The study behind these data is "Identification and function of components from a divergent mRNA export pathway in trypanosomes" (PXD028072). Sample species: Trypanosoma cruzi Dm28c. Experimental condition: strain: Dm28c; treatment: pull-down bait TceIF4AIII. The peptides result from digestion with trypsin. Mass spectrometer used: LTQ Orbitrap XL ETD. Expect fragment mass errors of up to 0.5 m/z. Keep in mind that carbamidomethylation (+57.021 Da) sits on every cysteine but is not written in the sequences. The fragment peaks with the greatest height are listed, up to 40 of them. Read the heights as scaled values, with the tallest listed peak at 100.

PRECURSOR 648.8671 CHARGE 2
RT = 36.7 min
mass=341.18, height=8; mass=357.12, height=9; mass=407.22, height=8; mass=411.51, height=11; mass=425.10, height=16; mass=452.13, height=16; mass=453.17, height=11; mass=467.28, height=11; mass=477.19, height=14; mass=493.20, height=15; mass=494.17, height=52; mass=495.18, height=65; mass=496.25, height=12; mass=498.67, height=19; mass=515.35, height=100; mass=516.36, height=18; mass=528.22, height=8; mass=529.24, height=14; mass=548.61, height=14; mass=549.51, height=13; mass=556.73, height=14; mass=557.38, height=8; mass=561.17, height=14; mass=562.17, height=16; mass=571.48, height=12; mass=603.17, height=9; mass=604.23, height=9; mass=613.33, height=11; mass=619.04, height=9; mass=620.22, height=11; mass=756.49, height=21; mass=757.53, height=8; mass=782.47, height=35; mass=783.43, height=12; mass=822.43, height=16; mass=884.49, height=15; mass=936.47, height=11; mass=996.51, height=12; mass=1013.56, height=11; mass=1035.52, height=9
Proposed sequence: ALVEQQLPATAR
Conf.: confident, 99%
Next best: none found
Calculated mass: 1295.7197 Da
Intensity explained: 33%
Bonds covered: 4 of 11
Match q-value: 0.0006
Protein: Cell division control protein (TCDM_09073, V5AQX1)
Location: 524-535
Taxon: Trypanosoma cruzi
Observed mass: 1295.720 Da
Annotation: y5 (515.35) | b7 (782.47) | y7 (756.49) | y5 iso1 (516.36) | y8 (884.49) | y9-NH3 (996.51) | b7 iso1 (783.43) | y9 (1013.56) | y7 iso1 (757.53)